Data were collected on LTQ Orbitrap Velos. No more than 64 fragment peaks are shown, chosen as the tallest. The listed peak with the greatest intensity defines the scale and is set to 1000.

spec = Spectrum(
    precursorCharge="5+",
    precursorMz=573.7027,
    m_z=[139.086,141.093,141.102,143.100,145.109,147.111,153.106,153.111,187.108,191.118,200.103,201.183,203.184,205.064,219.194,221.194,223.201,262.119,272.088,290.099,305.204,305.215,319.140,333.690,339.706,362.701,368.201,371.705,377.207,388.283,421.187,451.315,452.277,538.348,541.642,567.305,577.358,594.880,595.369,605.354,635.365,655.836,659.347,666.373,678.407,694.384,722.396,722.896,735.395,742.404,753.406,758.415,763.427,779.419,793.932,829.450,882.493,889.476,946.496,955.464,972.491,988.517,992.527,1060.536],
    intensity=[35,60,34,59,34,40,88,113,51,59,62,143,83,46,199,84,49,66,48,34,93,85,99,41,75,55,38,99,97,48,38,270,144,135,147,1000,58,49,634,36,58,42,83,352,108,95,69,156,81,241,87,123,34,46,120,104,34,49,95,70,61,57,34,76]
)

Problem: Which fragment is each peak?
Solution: 187.108 internal VS | 200.103 internal GAA | 205.064 internal M[Oxidation]G | 262.119 internal FN | 272.088 internal SSD-H2O | 290.099 internal SSD | 305.215 tag ion | 319.140 internal FNG | 339.706 y4-CH4SO²⁺ | 362.701 y4-H2O²⁺ | 371.705 y4²⁺ | 451.315 y1 | 452.277 b1 | 538.348 y2 | 567.305 b2 | 577.358 y3-H2O | 595.369 y3 | 605.354 internal DK[iTRAQ8plex]G | 635.365 internal SDK[iTRAQ8plex] | 666.373 b3 | 678.407 y4-CH4SO | 694.384 b7²⁺ | 722.396 internal SSDK[iTRAQ8plex] | 722.896 b8²⁺ | 735.395 b4-H2O | 742.404 y4 | 753.406 b4 | 758.415 b9²⁺ | 793.932 b10²⁺ | 829.450 b11²⁺ | 882.493 y6-CH4SO | 889.476 y5 | 946.496 y6 | 955.464 b6 | 988.517 b14²⁺ | 1060.536 y7

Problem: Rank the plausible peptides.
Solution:
* [iTRAQ8plex]-FDVSSDK[iTRAQ8plex]GAAAFNGFM[Oxidation]GSK[iTRAQ8plex] (prob. 0.99)

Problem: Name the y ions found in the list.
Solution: y1, y2, y3, y4, y5, y6 and y7.

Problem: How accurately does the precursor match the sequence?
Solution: The calculated m/z comes out at 573.7061, for an error of -6.0 ppm.

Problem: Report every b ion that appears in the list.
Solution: b1, b2, b3, b4, b6, b7, b8, b9, b10, b11 and b14.

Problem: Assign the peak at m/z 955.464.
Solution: The ion b6 accounts for m/z 955.464: the first 6 residues (FDVSSD), charge 1+.